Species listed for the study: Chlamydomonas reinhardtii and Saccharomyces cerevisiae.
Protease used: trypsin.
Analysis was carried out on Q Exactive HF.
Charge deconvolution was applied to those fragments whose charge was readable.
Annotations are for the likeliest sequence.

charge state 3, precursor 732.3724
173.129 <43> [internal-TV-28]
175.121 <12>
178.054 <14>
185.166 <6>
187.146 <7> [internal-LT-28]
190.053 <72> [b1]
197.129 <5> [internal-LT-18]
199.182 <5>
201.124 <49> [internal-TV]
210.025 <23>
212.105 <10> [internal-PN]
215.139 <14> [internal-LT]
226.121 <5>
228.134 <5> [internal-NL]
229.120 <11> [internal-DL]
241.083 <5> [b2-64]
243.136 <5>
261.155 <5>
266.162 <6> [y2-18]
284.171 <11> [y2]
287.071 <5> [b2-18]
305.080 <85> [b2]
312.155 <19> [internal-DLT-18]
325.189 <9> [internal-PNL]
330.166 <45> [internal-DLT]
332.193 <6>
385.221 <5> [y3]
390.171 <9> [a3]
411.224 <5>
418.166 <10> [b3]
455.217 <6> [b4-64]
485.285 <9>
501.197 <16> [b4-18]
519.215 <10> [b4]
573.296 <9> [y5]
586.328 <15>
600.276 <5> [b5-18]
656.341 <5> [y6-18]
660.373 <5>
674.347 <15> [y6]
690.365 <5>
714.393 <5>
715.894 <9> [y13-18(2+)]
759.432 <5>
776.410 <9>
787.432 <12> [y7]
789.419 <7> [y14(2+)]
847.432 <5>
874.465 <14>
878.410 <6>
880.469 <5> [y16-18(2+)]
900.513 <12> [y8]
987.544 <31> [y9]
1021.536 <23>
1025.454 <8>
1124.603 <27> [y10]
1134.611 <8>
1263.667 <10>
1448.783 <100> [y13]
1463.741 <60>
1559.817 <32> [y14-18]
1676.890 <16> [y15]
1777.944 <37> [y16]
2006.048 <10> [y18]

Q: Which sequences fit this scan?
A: (ac)-M(ox)DLTVEPNLHSLITSTTHK, confident

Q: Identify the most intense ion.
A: The ion y13 gives the peak at m/z 1448.783; it corresponds to the last 13 residues (PNLHSLITSTTHK), charge 1+.

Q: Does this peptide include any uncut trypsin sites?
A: The peptide contains none.

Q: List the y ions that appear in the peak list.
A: y2, y3, y5, y6, y7, y8, y9, y10, y13, y14, y15, y16 and y18.

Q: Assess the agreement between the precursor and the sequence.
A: The m/z calculates to 732.3719, so the error is +0.6 ppm.